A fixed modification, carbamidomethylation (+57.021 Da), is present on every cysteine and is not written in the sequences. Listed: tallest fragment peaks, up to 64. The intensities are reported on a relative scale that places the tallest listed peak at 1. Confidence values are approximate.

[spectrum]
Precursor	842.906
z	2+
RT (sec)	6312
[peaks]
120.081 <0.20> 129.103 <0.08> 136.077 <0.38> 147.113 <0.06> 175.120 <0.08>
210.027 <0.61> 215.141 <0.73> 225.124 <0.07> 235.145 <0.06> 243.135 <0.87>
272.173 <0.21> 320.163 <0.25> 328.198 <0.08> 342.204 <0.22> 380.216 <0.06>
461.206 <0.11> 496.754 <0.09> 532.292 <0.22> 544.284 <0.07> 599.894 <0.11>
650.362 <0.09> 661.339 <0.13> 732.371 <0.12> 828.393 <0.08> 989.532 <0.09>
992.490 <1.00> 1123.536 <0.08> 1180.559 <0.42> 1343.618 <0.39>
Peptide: EIVYGMPYAEWQAK
Conf.: 99%
Modifications: none
Formula: C79H113N17O22S
Calculated monoisotopic mass: 1683.7967 Da
Bonds covered: 9 of 13
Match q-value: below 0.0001
Neutral mass: 1683.797 Da
Residues whose order the peaks leave open: E1-I2, P7-Y8, W11-A13
Ions assigned: 147.113 -> y1, 532.292 -> y4, 661.339 -> y5, 732.371 -> y6, 992.490 -> y8, 496.754 -> y8^2, 1123.536 -> y9, 1180.559 -> y10, 1343.618 -> y11, 243.135 -> b2, 342.204 -> b3, 129.103 -> y1-H2O, 328.198 -> y3-H2O, 225.124 -> b2-H2O, 544.284 -> b5-H2O, 215.141 -> a2, 320.163 -> int(VYG), 461.206 -> int(PYAE), 136.077 -> immonium Y

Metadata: The protease here was trypsin. Instrument: Q Exactive.